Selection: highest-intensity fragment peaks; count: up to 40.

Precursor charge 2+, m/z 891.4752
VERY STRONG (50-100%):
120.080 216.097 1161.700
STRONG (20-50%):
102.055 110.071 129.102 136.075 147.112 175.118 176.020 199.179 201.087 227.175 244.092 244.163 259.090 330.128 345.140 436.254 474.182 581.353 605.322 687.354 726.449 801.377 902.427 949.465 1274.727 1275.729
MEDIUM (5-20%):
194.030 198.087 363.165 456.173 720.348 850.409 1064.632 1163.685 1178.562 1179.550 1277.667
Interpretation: NTEEFPPLQPILQQK
Certainty: secure, 99%
Modifications: none; Chemical formula: C81H128N20O25; Cleavages seen: 7 of 14; Protein match: Integrin alpha-4 (Itga4, Q00651); Species: Mus musculus; Neutral mass: 1780.936 Da
Peak annotations:
147.11 → y1
726.45 → y6
1064.63 → y9
1161.70 → y10
581.35 → y10^2+
216.10 → b2
345.14 → b3
474.18 → b4
129.10 → y1-H2O
198.09 → b2-H2O
456.17 → b4-H2O
436.25 → internal PPLQ
102.06 → immonium E
120.08 → immonium F

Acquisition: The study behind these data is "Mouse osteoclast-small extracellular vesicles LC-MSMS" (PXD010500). Sample species: Mus musculus. Recorded for this sample: strain: RAW264.7; material: small extracellular vesicles from maturing osteoclasts; treatment: RANKL 100 ng/mL and M-CSF 10 ng/mL; medium: alpha-MEM with 10% FBS; extract: 100,000 g pellet, tryptic digest. Cleaved with trypsin. Spectra were acquired on Q Exactive.